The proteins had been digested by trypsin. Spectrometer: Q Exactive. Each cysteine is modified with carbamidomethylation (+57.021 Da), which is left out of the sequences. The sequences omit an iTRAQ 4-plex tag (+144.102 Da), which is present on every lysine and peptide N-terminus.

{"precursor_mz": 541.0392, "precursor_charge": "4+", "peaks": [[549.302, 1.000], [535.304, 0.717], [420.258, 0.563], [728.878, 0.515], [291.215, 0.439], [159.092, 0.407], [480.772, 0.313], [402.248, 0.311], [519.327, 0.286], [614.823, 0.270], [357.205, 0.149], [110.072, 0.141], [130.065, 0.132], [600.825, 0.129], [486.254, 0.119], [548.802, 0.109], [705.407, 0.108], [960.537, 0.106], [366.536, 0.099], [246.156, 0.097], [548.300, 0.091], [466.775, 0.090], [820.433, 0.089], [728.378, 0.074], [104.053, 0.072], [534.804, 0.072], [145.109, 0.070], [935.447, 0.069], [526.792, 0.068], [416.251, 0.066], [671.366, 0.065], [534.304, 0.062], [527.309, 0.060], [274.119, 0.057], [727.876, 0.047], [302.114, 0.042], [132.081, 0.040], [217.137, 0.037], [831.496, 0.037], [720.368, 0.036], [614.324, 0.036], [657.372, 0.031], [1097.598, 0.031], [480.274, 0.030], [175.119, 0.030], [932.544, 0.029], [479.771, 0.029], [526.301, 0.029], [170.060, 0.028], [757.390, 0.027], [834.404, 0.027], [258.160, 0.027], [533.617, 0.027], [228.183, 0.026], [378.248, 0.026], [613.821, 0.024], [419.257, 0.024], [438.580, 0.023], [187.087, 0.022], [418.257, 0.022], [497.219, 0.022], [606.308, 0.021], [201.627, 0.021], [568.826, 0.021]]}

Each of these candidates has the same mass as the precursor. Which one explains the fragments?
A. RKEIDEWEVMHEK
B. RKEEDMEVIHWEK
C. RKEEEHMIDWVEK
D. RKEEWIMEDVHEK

The answer is C. Ion matches (b and y): 2 for A, 4 for B, 16 for C and 4 for D.

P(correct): 0.99
Assignments: 549.302 is b6 2+ | 420.258 is y2 | 728.878 is b9 2+ | 291.215 is y1 | 159.092 is imm(W) | 480.772 is b5 2+ | 402.248 is y2-H2O | 519.327 is y3 | 614.823 is b7 2+ | 110.072 is imm(H) | 486.254 is b9 3+ | 705.407 is y4 | 960.537 is b5 | 366.536 is b6 3+ | 820.433 is y5 | 104.053 is imm(M) | 145.109 is tag ion | 416.251 is b4 2+ | 671.366 is b8 2+ | 274.119 is internal DW-CO | 302.114 is internal DW | 831.496 is b4 | 720.368 is b9-NH3 2+ | 1097.598 is b6 | 932.544 is a5 | 497.219 is internal HMID | 606.308 is b7-NH3 2+ | 201.627 is y2-H2O 2+